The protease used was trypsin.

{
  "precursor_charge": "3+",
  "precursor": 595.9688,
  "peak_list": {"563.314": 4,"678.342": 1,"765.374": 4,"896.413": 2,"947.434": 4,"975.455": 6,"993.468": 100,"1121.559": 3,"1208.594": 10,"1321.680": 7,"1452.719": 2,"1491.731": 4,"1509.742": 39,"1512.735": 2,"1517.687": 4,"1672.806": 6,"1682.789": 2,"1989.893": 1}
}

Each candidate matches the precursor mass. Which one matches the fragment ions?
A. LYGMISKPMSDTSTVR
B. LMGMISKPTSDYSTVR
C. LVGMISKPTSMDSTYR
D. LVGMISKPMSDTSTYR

A, namely LYGMISKPMSDTSTVR. Count the b and y ions that match: 11 for A, 2 for B, 1 for C and 1 for D.

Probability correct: 99%
Peak assignments: 563.314 y_5 | 678.342 y_6 | 765.374 y_7 | 896.413 y_8 | 975.455 y_9-H2O | 993.468 y_9 | 1121.559 y_10 | 1208.594 y_11 | 1321.680 y_12 | 1452.719 y_13 | 1491.731 y_14-H2O | 1509.742 y_14 | 1672.806 y_15